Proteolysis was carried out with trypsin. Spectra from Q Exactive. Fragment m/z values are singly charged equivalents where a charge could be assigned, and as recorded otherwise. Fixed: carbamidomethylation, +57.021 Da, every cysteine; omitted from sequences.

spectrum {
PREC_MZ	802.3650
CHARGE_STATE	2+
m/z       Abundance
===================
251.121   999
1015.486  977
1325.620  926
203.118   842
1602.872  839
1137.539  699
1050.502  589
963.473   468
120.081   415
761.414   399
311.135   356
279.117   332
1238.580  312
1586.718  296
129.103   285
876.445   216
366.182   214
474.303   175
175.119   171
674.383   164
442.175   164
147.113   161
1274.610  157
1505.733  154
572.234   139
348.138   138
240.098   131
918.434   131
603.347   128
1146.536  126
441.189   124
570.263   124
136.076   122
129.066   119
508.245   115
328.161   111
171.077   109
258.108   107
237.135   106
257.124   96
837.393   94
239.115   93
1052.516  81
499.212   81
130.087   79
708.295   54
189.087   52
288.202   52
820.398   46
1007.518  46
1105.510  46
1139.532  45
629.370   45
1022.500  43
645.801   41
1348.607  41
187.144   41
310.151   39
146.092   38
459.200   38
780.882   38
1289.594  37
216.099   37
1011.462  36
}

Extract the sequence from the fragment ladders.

A precursor at m/z 802.3650 with charge 2+ means a neutral mass of 1602.715 Da.

Reading the y ions from the C-terminus, with water plus a proton (19.018) as the start:
y1 175.119: +156.101 = R
y2 288.202: +113.083 = L/I
y4 474.303: +186.101 = a gap that could be S + V
y5 603.347: +129.044 = E
y6 674.383: +71.036 = A
y7 761.414: +87.031 = S
y8 876.445: +115.031 = D
y9 963.473: +87.028 = S
y10 1050.502: +87.029 = S
y11 1137.539: +87.037 = S
y12 1238.580: +101.041 = T
y13 1325.620: +87.040 = S
Delta (MH+ - last y): 278.10 = a gap that could be D + Y, or F + M

Partial sequence: {278.10}STSSSDSAE{186.101}LR. Read L as L or I.

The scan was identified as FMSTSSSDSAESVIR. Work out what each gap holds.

FM weighs 278.109, for the gap of 278.10.
SV weighs 186.100, for the gap of 186.101.
Total: 1602.720 Da calculated, 1602.715 Da from the precursor.

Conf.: 0.99
Peaks accounted for:
mz,ion
175.119,y1
288.202,y2
474.303,y4
603.347,y5
674.383,y6
761.414,y7
876.445,y8
963.473,y9
1050.502,y10
1137.539,y11
1238.580,y12
1325.620,y13
279.117,b2
348.138,b3-H2O
251.121,a2
171.077,internal-ST-H2O
189.087,internal-ST
120.081,imm. F